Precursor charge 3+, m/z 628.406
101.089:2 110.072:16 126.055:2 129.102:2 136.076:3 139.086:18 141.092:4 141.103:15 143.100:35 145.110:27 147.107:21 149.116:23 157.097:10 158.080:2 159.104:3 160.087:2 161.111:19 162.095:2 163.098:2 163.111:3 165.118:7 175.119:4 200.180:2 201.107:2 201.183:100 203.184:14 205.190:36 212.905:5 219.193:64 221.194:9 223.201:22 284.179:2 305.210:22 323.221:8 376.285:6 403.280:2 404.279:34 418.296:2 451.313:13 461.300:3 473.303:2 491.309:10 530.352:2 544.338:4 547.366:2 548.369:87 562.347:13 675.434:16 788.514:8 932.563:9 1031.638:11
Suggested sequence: (+304.21)-VSALIK(+304.21)DPK(+304.21) [99%]
Calculated mass: 1882.2020 Da
Intensity explained: 29%
Cleavages seen: 7 of 8
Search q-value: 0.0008
Stretches of unproven order: K6-D7
Labelled peaks: intact tag = 305.21, a1+ = 376.29, b1+ = 404.28, y1+ = 451.31, b2-H2O+ = 473.30, b2+ = 491.31, b3-H2O+ = 544.34, y2+ = 548.37, b3+ = 562.35, b4+ = 675.43, b5+ = 788.51

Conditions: Sample species: Acanthochromis polyacanthus. Sample conditions: material: whole brain; time: juvenile, 5 weeks old; extract: protein, tryptic peptides, SCX fractionated; mixed channels: control and elevated CO2 (short-term, long-term, inter-generational) for sensitive and tolerant parental phenotypes. Proteins were subjected to digestion with trypsin. The experiment used Q Exactive HF as its mass spectrometer.